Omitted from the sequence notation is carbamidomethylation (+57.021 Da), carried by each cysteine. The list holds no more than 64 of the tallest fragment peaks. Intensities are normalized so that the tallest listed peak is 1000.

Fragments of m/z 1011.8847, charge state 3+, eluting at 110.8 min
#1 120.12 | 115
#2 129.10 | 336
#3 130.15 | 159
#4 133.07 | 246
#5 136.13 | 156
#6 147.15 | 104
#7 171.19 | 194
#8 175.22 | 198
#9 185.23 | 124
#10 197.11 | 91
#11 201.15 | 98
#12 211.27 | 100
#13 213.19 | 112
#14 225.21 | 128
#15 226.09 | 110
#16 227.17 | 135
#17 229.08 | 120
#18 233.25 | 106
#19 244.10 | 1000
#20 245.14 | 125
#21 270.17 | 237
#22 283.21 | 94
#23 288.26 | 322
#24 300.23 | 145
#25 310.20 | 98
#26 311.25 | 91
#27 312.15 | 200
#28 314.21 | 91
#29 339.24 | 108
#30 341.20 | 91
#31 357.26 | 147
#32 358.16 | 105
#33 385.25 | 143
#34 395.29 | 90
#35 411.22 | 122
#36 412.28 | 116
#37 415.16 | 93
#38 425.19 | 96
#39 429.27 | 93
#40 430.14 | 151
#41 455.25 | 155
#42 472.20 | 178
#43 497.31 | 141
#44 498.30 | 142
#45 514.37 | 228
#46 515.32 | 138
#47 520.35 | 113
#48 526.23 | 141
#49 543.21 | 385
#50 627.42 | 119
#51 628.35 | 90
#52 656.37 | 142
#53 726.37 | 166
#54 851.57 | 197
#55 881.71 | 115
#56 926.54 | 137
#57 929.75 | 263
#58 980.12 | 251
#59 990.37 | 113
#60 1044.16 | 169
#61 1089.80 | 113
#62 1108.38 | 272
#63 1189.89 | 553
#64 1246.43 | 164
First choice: DQIDAIYQQTGVRPLVFYSIVLPEIR
Confidence: 99%
Lower-ranked matches: -
PTMs: none
Formula: C140H221N35O40
Monoisotopic mass: 3032.6335 Da
Mass error: -0.4 ppm
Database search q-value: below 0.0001
Precursor neutral mass: 3032.632 Da
Order taken from the database: D1-Q2, G11-V12, R13-Y18, S19-I20, P23-E24
Annotated peaks:
F immonium 120.12
Y immonium 136.13
y1 175.22
b2 244.10
y2-18 270.17
y2 288.26
y5^2+ 314.21
b3-18 339.24
b3 357.26
b4-17 455.25
b4 472.20
y4-17 497.31
y4 514.37
b5-17 526.23
b5 543.21
y5 627.42
b6 656.37
y6 726.37
y14^2+ 851.57
y8 926.54
y16^2+ 929.75
y17^2+ 980.12
y18^2+ 1044.16
y9 or b19-17^2+ 1089.80
y19^2+ 1108.38
y20^2+ 1189.89
y21^2+ 1246.43

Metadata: Organism(s): Salmonella phage SPN3US. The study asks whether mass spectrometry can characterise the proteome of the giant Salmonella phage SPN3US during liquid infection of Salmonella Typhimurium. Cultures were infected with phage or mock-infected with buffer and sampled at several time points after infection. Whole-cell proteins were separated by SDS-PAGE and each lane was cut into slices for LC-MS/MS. Sample conditions: material: cells; medium: M9CA medium with glucose. Proteins were proteolysed with trypsin. Data acquired on Orbitrap Fusion Lumos. Fragment masses are of low resolution, good to about 0.5 m/z.